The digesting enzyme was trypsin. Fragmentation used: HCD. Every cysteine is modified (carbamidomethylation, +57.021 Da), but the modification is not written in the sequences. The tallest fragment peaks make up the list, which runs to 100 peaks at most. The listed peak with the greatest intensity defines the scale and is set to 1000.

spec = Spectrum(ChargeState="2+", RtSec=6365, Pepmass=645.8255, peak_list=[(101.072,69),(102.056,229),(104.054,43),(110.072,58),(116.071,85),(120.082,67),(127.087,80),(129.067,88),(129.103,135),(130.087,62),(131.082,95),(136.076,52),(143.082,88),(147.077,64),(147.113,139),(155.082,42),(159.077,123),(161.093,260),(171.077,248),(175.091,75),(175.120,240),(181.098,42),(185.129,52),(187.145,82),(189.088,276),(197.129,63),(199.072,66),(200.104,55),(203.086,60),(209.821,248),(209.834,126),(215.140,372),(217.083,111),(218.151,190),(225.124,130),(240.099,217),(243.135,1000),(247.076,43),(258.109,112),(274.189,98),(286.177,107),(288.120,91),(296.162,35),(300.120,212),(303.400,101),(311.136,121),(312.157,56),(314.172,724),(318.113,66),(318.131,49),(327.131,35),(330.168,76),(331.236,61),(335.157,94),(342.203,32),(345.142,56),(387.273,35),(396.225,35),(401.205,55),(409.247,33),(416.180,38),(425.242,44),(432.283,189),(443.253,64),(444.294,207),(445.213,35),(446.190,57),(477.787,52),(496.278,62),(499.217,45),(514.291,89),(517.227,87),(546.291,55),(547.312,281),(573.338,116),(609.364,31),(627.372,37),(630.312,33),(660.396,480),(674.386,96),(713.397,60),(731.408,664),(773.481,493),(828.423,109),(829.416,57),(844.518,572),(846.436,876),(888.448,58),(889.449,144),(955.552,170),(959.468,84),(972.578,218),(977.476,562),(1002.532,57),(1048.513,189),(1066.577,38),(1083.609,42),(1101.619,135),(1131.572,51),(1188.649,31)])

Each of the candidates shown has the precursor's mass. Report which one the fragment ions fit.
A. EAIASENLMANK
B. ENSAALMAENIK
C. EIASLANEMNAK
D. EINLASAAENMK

Best fit: C

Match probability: 0.99
Interpreted peaks: 102.06 (a1); 104.05 (Imm-M); 129.10 (y1-H2O); 130.09 (y1-NH3); 147.11 (y1); 215.14 (a2); 218.15 (y2); 225.12 (b2-H2O); 243.14 (b2); 286.18 (a3); 296.16 (b3-H2O); 314.17 (b3); 401.21 (b4); 496.28 (b5-H2O); 514.29 (b5); 977.48 (y9); 1048.51 (y10)
Looks chimeric with: TSEQALLDTIAK, charge 2, m/z 645.35; its peaks: 189.09 (b2); 318.13 (b3); 331.24 (y3); 432.28 (y4); 446.19 (b4); 517.23 (b5); 547.31 (y5); 630.31 (b6); 660.40 (y6); 773.48 (y7); 844.52 (y8); 959.47 (b9); 972.58 (y9); 1101.62 (y10); 1188.65 (y11)